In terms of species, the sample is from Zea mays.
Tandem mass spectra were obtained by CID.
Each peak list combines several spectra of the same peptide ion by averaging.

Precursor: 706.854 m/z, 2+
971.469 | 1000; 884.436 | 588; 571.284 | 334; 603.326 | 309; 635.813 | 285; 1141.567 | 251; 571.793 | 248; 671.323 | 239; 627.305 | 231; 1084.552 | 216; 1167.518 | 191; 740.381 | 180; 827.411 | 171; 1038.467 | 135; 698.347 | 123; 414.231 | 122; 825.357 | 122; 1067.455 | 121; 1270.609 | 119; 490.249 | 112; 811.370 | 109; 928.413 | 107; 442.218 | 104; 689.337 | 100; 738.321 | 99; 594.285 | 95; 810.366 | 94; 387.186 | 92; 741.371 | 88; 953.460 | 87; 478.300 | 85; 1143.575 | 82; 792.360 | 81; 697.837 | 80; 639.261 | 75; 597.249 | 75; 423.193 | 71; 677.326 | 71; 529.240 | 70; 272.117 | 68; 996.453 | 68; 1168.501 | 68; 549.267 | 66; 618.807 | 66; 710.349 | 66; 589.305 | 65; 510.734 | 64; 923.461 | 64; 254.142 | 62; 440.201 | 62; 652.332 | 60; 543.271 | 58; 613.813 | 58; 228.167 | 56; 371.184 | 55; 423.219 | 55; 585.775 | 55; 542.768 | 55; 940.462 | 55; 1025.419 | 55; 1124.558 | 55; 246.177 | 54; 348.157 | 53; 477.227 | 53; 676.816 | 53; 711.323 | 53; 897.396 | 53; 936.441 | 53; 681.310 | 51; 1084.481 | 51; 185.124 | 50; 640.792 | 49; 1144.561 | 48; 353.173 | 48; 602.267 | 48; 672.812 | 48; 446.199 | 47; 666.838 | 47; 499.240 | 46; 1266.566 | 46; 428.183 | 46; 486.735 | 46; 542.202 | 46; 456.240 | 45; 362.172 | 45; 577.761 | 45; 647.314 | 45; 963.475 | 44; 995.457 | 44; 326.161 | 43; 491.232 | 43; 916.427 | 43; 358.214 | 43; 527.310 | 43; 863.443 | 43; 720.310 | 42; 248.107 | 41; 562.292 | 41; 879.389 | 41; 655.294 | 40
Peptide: AAEGLSGSHLDEVK (99%)
Modifications: none
Bond coverage: 13 of 13
What each peak is: 228.167 (y2-H2O), 246.177 (y2), 272.117 (b3), 371.184 (AEGL internal), 387.186 (EGLS internal), 414.231 (a5), 442.218 (b5), 477.227 (y9-H2O++), 490.249 (y4), 510.734 (b11-H2O++), 529.240 (b6), 542.768 (y10++), 543.271 (y10++ 13C), 562.292 (y11-H2O++), 571.284 (y11++), 571.793 (y11++ 13C), 603.326 (y5), 627.305 (y12-NH3++), 635.813 (y12++), 655.294 (b8-H2O), 671.323 (y13++), 697.837 (parent-H2O++), 698.347 (parent-NH3++), 740.381 (y6), 792.360 (b9-H2O), 810.366 (b9), 827.411 (y7), 884.436 (y8), 923.461 (b10), 953.460 (y9-H2O), 971.469 (y9), 1038.467 (b11), 1084.552 (y10), 1124.558 (y11-NH3), 1141.567 (y11), 1167.518 (b12), 1168.501 (b12 13C), 1266.566 (b13), 1270.609 (y12)